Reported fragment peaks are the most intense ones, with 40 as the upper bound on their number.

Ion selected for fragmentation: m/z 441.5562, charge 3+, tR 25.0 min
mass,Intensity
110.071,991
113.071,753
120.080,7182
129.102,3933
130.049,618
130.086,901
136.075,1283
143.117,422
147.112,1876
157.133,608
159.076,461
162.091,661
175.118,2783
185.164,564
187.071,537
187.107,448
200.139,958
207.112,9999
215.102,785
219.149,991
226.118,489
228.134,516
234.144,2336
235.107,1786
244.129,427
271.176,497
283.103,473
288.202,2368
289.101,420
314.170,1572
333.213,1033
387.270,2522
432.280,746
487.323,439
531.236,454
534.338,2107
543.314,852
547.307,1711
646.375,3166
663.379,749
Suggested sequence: DKETGEEFVIR - high
Molecular formula: C57H91N15O21
Calculated mass: 1321.6514 Da
Mass error: -3.5 ppm
Intensity explained: 32%
Observed mass: 1321.647 Da
Fragment matches: 120.08 F immonium | 175.12 y1 | 387.27 y3 | 288.20 y2 | 534.34 y4 | 663.38 y5 | 271.18 y2-NH3 | 226.12 b2-H2O | 531.24 b5 | 244.13 b2
Likely co-fragmented peptide: SFVDVVSK (2+), giving 147.11 y1 | 234.14 y2 | 235.11 b2 | 333.21 y3 | 432.28 y4 | 547.31 y5 | 646.38 y6

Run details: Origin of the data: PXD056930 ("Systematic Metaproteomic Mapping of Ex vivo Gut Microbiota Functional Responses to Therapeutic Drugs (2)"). Recorded for this sample: organism: human gut metagenome; material: feces (ex vivo cultured gut microbiota). Enzymatic digestion was performed using trypsin. The spectra come from Orbitrap Exploris 480, and fragmentation was by HCD.